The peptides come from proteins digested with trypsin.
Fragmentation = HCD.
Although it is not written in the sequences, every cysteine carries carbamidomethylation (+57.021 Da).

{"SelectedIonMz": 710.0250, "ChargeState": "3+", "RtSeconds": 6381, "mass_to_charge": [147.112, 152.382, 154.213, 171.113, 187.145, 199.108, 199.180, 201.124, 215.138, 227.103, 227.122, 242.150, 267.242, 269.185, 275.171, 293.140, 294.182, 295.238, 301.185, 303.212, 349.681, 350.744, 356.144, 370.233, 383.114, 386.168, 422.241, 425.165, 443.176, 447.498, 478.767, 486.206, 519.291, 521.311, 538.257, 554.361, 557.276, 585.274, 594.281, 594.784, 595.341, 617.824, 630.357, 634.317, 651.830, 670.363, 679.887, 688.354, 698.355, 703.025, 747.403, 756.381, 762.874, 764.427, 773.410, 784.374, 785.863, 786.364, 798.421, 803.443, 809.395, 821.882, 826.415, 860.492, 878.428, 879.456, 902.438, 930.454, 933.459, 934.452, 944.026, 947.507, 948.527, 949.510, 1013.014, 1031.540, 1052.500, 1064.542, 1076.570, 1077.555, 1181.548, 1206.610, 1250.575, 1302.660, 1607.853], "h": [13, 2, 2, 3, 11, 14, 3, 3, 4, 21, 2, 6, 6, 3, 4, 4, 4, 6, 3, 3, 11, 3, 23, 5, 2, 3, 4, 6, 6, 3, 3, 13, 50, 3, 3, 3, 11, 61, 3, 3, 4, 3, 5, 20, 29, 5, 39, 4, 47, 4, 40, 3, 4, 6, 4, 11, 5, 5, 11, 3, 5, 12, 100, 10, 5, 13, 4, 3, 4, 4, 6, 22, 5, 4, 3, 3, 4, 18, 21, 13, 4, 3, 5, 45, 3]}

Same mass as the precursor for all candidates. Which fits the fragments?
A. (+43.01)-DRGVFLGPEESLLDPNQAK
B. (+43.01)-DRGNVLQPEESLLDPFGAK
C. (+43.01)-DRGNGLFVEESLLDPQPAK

Select B ((+43.01)-DRGNVLQPEESLLDPFGAK). Matching the b and y ions to the spectrum gives 1 for A, 19 for B and 3 for C.

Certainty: secure
Marked peaks:
y1	147.112
int PE-CO	199.108
y2-NH3	201.124
int PE	227.103
int LQ	242.150
y3	275.171
b5++	293.140
b6++	349.681
int PEE	356.144
y4	422.241
int PEES	443.176
b4	486.206
y5	519.291
a5	557.276
b5	585.274
y11-NH3++	594.784
y6	634.317
y12++	651.830
a6	670.363
b6	698.355
y7	747.403
a7	798.421
b7-NH3	809.395
b7	826.415
y8	860.492
y9	947.507
b9	1052.500
y10	1076.570
b10	1181.548
b11-H2O	1250.575
y12	1302.660